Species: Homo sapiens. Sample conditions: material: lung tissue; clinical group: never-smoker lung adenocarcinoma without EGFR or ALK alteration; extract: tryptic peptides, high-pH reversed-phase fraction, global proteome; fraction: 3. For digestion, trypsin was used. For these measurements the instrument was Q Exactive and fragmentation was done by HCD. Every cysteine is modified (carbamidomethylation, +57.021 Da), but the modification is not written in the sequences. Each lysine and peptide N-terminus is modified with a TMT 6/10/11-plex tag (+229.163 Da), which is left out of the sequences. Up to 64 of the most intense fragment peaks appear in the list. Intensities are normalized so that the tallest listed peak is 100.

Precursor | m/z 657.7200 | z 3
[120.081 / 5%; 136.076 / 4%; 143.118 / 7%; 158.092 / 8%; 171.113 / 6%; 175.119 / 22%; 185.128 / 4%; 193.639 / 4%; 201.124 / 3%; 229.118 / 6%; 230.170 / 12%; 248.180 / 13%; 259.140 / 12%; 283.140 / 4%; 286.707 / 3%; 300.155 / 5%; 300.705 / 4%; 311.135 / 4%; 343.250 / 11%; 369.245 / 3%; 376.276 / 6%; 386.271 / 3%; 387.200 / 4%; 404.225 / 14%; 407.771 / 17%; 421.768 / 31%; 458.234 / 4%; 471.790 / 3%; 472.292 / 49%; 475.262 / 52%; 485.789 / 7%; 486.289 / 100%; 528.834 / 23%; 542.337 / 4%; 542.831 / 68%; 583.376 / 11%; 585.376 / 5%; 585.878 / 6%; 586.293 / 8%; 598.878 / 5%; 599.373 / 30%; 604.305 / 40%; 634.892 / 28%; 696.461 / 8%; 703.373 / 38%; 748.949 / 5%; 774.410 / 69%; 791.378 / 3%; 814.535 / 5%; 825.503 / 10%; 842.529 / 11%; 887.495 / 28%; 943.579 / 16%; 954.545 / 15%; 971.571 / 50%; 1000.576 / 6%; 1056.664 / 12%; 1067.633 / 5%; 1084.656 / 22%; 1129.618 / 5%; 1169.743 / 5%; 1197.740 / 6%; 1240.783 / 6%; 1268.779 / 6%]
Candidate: RLTLEELLAVEAGATR [almost certain, 99%]
Modifications: only the fixed ones
Molecular formula: C83[13C]4H152N23[15N]O27
Monoisotopic mass: 1970.1363 Da
Precursor mass error: +0.9 ppm
Explained intensity: 82%
Protein: U8 snoRNA-decapping enzyme (NUDT16, Q96DE0)
Species: Homo sapiens
Order taken from the database: L2-T3, L4-E5, G13-T15
Explained peaks:
175.119,y(1)
404.225,y(4)
475.262,y(5)
604.305,y(6)
703.373,y(7)
774.410,y(8)
887.495,y(9)
1000.576,y(10)
1129.618,y(11)
386.271,b(1)
193.639,b(1)^2
300.705,b(3)^2
842.529,b(5)
421.768,b(5)^2
971.571,b(6)
486.289,b(6)^2
1084.656,b(7)
542.831,b(7)^2
1197.740,b(8)
599.373,b(8)^2
1268.779,b(9)
634.892,b(9)^2
748.949,b(11)^2
158.092,y(1)-17
259.140,y(2)-17
387.200,y(4)-17
458.234,y(5)-17
586.293,y(6)-18
583.376,b(3)-17
696.461,b(4)-17
825.503,b(5)-17
954.545,b(6)-17
1067.633,b(7)-17
814.535,a(5)
943.579,a(6)
1056.664,a(7)
1169.743,a(8)
1240.783,a(9)
143.118,int AV-28
171.113,int AV
185.128,int LA
201.124,int VE-28
229.118,int VE
300.155,int AVE
230.170,intact tag